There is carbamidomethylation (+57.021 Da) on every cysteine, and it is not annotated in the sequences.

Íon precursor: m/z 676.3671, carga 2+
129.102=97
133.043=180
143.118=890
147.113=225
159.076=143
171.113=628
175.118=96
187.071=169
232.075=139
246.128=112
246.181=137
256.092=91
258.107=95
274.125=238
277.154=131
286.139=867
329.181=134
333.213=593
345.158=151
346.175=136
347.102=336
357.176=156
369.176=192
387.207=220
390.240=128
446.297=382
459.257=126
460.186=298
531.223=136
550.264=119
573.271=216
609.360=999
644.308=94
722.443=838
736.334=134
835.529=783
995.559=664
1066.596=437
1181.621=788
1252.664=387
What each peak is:
- y1, 147.113
- y2, 246.181
- y3, 333.213
- y4, 446.297
- y5, 609.360
- y6, 722.443
- y7, 835.529
- y8, 995.559
- y9, 1066.596
- y10, 1181.621
- y11, 1252.664
- b2, 171.113
- b3, 286.139
- b4, 357.176
- y1-H2O, 129.102
- a2, 143.118
- a4, 329.181
- AD-CO internal, 159.076
- AD internal, 187.071
- AC internal, 232.075
- ADA internal, 258.107
- IY internal, 277.154
- ACL internal, 345.158
- DAC internal, 347.102
- CLI internal, 387.207
- LIY internal, 390.240
- DACL internal, 460.186
- CLIY internal, 550.264
- imm C(cam), 133.043
Putative peptide: VADACLIYLSVK
Chance of being right: 99%
Lower-ranked matches: nothing close
Molecular formula: C61H102N14O18S
Backbone bonds with an ion: 11 of 11
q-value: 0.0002

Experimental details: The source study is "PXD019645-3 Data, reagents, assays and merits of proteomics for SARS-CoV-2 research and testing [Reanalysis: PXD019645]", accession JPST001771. The sample: material: cells. Digestion enzyme: trypsin. Instrument: Orbitrap Fusion Lumos.